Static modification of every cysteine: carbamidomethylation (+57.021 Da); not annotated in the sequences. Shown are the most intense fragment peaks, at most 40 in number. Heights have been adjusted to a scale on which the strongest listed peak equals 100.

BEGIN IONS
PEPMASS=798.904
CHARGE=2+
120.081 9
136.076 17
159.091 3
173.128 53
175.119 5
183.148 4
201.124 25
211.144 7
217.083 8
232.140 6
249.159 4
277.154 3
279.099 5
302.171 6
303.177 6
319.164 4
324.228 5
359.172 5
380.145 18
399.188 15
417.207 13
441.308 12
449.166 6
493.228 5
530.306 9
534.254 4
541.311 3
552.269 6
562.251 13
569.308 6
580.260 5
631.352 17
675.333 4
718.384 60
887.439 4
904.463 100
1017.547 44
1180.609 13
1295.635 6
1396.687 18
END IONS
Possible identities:
#1 SITDYLWSTLNAGR [near certain]
Modified residues: none | Theoretical neutral mass: 1595.7944 Da | Measured neutral mass: 1595.793 Da | Residues whose order the peaks leave open: S1-I2, D4-Y5, L10-N11
Peaks accounted for: Y immonium (136.08), W immonium (159.09), a2 (173.13), y1 (175.12), b2 (201.12), internal-TD (217.08), y2 (232.14), internal-YL-CO (249.16), internal-YL (277.15), internal-DY (279.10), b3 (302.17), y3 (303.18), internal-TDY (380.15), b4-H2O (399.19), internal-ITDY (493.23), y5 (530.31), a5 (552.27), b5-H2O (562.25), b5 (580.26), y6 (631.35), b6-H2O (675.33), y7 (718.38), y8-NH3 (887.44), y8 (904.46), y9 (1017.55), y11 (1295.64), y12 (1396.69)

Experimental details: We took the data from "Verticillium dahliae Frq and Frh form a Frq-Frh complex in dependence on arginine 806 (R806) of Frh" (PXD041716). Source organism: Verticillium dahliae JR2. Conditions of this sample: strain: JR2; material: mycelium; medium: simulated xylem medium; time: 2 days; extract: GFP pull-down eluate. The digesting enzyme was trypsin. Spectra were acquired on Q Exactive HF. Processing: isotope clusters collapsed and converted to charge 1; other peaks left as measured.